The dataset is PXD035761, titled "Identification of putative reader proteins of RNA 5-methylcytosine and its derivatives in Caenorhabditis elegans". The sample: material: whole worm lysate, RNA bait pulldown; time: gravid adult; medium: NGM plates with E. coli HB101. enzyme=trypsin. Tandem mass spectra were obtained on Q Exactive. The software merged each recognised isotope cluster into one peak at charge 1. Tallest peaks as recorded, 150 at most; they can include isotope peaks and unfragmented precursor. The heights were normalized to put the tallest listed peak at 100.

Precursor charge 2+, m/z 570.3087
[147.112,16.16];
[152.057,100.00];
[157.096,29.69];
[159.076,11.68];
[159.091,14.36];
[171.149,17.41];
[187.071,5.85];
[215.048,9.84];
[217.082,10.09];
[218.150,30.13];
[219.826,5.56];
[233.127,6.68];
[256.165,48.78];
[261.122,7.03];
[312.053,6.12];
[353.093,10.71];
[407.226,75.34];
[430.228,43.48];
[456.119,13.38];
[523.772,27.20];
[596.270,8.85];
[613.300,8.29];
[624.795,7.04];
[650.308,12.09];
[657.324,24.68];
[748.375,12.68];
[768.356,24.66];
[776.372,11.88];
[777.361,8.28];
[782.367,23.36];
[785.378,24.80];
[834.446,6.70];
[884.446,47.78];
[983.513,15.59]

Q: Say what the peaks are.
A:
y1	147.112
y3	407.226
y5	657.324
y6	785.378
y7	884.446
y8	983.513
b2	157.096
b3	256.165
y6-NH3	768.356
internal YP-CO	233.127
internal YP	261.122

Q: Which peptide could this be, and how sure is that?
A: {"GVVVQSYPYK": "99%"}

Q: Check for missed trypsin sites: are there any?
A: No, none.

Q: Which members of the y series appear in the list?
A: y1, y3, y5, y6, y7 and y8.